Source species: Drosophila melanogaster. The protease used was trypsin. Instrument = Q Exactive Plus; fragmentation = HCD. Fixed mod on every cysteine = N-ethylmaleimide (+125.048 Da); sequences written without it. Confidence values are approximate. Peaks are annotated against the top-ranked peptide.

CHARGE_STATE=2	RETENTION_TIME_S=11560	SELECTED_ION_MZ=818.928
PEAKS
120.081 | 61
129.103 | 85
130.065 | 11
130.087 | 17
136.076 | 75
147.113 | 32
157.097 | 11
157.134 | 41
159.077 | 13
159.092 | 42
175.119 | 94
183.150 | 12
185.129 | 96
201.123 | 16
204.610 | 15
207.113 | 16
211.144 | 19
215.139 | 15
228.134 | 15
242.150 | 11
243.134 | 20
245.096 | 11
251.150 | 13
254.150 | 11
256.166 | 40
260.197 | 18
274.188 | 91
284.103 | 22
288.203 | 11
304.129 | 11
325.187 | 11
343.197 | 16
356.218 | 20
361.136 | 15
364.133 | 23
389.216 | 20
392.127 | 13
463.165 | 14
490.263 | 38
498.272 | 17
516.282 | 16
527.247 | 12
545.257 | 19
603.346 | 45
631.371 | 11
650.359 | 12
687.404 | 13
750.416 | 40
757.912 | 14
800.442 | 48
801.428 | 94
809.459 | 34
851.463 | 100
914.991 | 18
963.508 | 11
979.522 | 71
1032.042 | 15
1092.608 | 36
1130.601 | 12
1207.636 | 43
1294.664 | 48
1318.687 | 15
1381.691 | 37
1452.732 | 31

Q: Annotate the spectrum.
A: 120.081 is imm F; 157.134 is a2; 159.077 is int. AS; 175.119 is y1; 185.129 is b2; 215.139 is int. LT; 242.150 is int. LQ; 256.166 is b3; 274.188 is y2; 325.187 is b4-H2O; 343.197 is b4; 361.136 is int. ASSD; 389.216 is y3; 490.263 is y4; 527.247 is b6-H2O; 545.257 is b6; 603.346 is y5; 750.416 is y6; 851.463 is y7; 979.522 is y8; 1092.608 is y9; 1207.636 is y10; 1294.664 is y11; 1381.691 is y12; 1452.732 is y13

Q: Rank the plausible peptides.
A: LAASSDLQTFLTDVR
Certainty: 0.99

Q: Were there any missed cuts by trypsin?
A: Missed cleavages: none.